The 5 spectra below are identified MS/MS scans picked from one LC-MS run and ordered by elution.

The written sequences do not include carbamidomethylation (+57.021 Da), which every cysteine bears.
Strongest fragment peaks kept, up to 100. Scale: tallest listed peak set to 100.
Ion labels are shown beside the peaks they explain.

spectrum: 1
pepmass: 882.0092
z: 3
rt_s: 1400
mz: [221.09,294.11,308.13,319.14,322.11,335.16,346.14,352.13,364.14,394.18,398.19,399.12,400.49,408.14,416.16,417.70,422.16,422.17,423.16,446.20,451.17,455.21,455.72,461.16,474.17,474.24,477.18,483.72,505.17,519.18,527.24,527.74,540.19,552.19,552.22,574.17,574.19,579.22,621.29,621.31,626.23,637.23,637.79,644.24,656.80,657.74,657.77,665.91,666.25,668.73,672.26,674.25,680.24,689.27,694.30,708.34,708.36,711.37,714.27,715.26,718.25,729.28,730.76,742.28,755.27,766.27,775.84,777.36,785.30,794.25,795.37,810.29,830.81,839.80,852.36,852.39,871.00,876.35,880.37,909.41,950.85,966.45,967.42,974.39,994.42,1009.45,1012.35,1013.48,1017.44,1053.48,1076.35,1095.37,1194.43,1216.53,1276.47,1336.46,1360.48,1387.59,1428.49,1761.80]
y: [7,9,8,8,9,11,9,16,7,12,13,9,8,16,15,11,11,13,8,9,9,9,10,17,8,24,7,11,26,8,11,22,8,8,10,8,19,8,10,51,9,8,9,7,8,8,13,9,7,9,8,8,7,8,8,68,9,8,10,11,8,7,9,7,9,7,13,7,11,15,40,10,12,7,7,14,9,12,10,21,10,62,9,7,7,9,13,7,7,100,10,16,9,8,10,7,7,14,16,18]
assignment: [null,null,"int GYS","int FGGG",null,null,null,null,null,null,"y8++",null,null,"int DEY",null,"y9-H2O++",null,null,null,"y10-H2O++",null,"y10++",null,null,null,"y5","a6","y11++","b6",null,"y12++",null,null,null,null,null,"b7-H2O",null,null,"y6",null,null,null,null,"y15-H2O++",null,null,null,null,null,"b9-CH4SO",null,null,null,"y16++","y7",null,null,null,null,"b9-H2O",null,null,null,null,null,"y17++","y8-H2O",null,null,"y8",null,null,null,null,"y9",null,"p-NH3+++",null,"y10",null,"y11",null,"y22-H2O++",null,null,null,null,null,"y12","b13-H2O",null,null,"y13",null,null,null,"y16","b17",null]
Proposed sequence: GGDAGM[Oxidation]SSGGGDEYGGGYSGGGSSFGGGQR
Probability correct: 0.90
Intensity explained: 49%
Residues the ladder does not order: G1-M6, S7-E13, G26-R30

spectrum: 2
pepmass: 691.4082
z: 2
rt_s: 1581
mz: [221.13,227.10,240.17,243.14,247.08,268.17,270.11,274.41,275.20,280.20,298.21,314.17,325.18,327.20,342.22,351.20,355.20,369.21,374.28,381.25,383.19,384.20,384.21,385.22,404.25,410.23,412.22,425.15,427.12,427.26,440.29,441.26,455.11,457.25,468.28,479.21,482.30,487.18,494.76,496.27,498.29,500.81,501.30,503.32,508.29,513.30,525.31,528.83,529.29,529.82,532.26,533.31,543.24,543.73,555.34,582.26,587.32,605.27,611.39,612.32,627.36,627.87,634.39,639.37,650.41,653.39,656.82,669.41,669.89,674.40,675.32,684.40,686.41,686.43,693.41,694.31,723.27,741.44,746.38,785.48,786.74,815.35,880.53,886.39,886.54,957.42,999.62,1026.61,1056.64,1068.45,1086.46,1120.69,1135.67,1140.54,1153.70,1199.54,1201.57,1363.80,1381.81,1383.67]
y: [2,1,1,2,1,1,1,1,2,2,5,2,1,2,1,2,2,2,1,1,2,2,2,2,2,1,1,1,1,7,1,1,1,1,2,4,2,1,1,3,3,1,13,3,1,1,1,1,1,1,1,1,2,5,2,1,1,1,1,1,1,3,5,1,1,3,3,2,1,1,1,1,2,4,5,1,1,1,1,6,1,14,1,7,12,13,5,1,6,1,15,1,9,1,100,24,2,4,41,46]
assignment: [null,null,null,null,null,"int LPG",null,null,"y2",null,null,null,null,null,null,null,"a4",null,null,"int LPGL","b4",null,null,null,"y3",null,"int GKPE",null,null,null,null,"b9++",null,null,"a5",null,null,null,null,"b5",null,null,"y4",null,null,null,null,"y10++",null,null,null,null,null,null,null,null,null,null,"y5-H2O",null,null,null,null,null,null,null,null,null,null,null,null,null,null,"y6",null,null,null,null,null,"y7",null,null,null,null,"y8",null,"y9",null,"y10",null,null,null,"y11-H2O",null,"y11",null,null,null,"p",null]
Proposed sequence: DLPGLTVGKPEKK
Probability correct: 0.99
Intensity explained: 46%
Residues the ladder does not order: D1-L2, G8-K9

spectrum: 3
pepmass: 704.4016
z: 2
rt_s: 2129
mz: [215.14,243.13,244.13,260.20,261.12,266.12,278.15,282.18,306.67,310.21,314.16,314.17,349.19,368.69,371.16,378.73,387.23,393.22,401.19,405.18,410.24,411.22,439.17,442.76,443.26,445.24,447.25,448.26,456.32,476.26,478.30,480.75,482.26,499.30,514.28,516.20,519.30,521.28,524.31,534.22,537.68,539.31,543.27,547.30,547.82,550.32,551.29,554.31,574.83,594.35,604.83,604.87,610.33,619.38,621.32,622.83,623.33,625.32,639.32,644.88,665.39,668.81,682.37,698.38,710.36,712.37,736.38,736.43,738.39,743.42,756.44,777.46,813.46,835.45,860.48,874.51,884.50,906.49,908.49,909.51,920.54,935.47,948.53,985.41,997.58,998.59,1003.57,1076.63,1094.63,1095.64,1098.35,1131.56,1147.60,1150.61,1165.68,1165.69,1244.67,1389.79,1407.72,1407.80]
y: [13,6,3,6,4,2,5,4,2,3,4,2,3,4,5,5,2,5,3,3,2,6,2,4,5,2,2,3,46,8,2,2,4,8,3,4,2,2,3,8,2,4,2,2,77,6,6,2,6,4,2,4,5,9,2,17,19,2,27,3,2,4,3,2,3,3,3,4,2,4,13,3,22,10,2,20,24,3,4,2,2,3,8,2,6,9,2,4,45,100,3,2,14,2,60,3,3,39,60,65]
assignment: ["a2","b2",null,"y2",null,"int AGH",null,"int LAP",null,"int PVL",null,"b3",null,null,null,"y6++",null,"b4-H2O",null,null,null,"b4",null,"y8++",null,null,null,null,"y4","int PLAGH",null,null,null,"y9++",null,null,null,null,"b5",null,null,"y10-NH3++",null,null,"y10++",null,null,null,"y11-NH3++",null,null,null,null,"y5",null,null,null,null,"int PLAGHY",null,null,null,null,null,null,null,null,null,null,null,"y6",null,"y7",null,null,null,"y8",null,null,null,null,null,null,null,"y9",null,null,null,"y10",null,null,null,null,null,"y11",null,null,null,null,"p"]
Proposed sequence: ELAPLAGHYPVLK
Probability correct: 0.99
Intensity explained: 49%
Residues the ladder does not order: E1-L2, P10-V11, L12-K13
Another precursor seems to contribute: YPGSEPLLTTAMK, 2+, precursor 704.36. Ions: 261.12 (b2); 349.19 (y3); 534.22 (b5); 551.29 (y5); 777.46 (y7); 874.51 (y8); 1147.60 (y11)

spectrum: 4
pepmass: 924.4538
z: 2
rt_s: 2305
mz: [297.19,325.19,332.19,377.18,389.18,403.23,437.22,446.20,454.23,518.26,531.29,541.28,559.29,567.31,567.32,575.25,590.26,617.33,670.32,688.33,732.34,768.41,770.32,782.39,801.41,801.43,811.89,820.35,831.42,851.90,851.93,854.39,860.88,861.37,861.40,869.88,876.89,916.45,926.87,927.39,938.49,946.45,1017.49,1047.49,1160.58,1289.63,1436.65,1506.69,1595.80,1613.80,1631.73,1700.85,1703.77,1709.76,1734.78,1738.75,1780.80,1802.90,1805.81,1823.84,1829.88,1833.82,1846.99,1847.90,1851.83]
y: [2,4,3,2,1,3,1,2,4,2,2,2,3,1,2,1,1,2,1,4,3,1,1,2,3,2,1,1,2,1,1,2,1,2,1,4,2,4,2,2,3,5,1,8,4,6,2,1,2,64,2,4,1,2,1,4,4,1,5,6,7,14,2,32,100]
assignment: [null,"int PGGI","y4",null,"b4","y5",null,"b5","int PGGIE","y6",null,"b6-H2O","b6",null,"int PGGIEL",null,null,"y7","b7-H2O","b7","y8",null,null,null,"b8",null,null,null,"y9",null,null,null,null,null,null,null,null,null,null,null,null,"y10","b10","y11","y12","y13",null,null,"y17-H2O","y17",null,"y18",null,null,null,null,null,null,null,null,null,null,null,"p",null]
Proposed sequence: FSPGGIELTDVDVDAGGAK
Probability correct: 0.99
Intensity explained: 46%
Residues the ladder does not order: P3-G4, G16-K19

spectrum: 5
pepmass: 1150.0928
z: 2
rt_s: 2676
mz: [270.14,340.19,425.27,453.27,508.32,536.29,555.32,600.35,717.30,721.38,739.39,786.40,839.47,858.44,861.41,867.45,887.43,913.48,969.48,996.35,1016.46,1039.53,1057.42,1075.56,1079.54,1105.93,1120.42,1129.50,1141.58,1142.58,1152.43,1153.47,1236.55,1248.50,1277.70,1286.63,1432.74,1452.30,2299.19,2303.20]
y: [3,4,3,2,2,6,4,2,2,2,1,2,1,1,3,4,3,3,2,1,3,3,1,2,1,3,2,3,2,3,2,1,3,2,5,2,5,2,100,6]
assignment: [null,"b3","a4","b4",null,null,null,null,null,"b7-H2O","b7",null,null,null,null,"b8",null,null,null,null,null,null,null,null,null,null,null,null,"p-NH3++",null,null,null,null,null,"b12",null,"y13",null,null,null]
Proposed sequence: LPELTNAQPSLLSLGDTEWSK
Probability correct: 0.90
Intensity explained: 14%
Residues the ladder does not order: L1-E3, T5-A7, P9-L12, S13-K21

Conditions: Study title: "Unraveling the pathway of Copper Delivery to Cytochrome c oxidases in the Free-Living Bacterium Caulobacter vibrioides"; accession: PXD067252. The biological source of the sample is Caulobacter vibrioides NA1000. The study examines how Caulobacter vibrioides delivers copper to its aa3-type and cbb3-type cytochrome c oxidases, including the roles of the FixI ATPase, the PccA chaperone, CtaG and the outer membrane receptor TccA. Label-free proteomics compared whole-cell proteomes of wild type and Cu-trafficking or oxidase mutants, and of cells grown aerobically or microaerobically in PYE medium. Enzyme used for proteolysis: trypsin. Run on timsTOF Pro.